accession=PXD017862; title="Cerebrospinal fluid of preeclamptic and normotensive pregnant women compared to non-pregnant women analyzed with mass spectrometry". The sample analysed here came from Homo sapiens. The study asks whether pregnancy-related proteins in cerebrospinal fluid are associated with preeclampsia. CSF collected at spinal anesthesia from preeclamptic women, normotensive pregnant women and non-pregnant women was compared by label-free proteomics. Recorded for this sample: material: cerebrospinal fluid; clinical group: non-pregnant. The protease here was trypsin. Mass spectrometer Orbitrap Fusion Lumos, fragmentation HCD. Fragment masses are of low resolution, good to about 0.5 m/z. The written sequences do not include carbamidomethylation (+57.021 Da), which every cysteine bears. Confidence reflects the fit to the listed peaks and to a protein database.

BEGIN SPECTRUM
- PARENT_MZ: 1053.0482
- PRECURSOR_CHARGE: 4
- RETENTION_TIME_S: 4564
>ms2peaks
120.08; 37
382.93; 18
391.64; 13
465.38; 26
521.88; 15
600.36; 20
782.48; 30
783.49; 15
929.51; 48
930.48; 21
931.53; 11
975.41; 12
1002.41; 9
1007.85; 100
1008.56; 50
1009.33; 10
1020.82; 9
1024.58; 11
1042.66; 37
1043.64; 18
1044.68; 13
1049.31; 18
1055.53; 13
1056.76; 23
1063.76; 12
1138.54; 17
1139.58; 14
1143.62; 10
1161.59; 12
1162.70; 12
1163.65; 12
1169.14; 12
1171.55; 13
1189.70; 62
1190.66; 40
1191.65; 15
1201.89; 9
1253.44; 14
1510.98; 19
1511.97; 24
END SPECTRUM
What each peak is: y5 (600.36); y8 (1024.58); y9 (1138.54); y19(2+) (1063.76); y26(3+) (975.41); y27(2+) (1510.98); y27(3+) (1007.85); b8 (782.48); b8(2+) (391.64); b9 (929.51); b9(2+) (465.38); b10(2+) (521.88); b11 (1189.70); b10 or b19(2+) (1042.66); y28(3+) or b30-H2O(3+) (1056.76); y30(3+) or b32-H2O(3+) (1143.62); immonium F (120.08); b8 isotope (783.49); b9 isotope (930.48); y9 isotope (1139.58); b11 isotope (1190.66)
Interpretation: RTVAAPSVFIFPPSDEQLKSGTASVVCLLNNFYPREAK (tentative, 60%)
Precursor neutral mass: 4208.164 Da